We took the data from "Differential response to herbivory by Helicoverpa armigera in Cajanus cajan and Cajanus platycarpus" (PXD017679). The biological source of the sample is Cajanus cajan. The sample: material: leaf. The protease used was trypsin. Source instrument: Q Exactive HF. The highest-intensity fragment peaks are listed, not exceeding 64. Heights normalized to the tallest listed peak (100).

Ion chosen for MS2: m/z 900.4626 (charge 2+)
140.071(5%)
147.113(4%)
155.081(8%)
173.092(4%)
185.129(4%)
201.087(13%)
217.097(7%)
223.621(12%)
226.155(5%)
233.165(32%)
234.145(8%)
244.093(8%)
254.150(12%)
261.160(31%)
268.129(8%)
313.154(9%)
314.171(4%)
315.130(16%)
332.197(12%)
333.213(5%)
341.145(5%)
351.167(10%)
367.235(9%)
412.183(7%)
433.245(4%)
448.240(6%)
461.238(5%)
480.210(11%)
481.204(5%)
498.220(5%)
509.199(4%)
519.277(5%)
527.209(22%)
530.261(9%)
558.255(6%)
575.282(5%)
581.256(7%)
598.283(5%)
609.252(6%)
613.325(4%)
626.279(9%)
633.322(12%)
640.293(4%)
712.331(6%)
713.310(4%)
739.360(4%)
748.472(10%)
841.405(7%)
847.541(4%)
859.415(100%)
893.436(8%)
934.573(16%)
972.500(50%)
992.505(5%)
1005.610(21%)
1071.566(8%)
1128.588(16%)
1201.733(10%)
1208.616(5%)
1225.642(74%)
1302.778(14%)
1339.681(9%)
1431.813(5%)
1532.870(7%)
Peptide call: FLAENPGVLPENADVSK
How sure: 99%
Other candidates: -
Elemental formula: C80H126N20O27
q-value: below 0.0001
Source protein: Gibberellin receptor GID1L3 (KK1_036307, A0A151RIL5)
Location: 147-163
Order not fixed by the main ion series: F1-L2, P10-E11
Fragment ions: 147.113 -> y1, 155.081 -> internal PG, 173.092 -> internal AE-28, 185.129 -> internal LA, 201.087 -> internal AE, 233.165 -> a2, 234.145 -> y2, 244.093 -> internal EN, 254.150 -> internal PGV, 261.160 -> b2, 314.171 -> internal LAE, 315.130 -> internal AEN, 332.197 -> b3, 333.213 -> y3, 341.145 -> internal ENP, 367.235 -> internal PGVL, 412.183 -> internal AENP, 433.245 -> a4, 448.240 -> y4, 461.238 -> b4, 519.277 -> y5, 527.209 -> internal PENAD, 558.255 -> b5-17, 575.282 -> b5, 613.325 -> y12(2+), 626.279 -> internal PENADV, 633.322 -> y6, 712.331 -> b7-17, 841.405 -> y8-18, 859.415 -> y8, 972.500 -> y9, 1071.566 -> y10, 1128.588 -> y11, 1208.616 -> y12-17, 1225.642 -> y12, 1339.681 -> y13